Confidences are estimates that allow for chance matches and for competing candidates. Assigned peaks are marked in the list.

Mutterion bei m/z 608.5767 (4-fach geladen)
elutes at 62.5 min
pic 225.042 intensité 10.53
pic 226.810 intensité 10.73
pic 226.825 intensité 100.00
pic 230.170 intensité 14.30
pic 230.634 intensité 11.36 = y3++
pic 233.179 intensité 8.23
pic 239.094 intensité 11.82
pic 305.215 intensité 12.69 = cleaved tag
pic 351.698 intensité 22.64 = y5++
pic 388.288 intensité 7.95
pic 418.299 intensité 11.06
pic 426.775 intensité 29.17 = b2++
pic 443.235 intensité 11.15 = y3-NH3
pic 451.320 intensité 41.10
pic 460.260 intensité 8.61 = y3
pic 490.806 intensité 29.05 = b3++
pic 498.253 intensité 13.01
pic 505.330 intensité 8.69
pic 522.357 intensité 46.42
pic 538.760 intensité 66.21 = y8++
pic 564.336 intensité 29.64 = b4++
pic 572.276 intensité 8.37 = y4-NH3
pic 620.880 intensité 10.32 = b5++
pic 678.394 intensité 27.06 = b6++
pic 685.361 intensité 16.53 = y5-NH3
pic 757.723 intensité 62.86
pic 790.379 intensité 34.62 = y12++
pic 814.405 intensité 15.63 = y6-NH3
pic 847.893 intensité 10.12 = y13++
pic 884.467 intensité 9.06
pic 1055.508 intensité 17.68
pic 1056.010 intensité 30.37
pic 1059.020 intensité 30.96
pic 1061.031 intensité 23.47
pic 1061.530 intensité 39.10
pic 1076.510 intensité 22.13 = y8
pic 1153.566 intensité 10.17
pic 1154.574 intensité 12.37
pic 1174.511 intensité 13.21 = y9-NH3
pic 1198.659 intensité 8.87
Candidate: [+304.2071]-K[+304.2071]DQFLDNMELERER (confidence 0.99)
Molecular formula: C92[13C]14H173N25[15N]4O33S; Monoisotopic mass: 2430.2822 Da; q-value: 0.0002; Protein match: Elongation factor 4 (lepA, P60930); Species: Bdellovibrio bacteriovorus; Measured neutral mass: 2430.278 Da

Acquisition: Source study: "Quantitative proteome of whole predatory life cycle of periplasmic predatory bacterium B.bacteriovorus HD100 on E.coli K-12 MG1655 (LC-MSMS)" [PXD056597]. The sample is from Bdellovibrio bacteriovorus HD100. Protease used: trypsin. Instrument for these spectra: Orbitrap Fusion Lumos.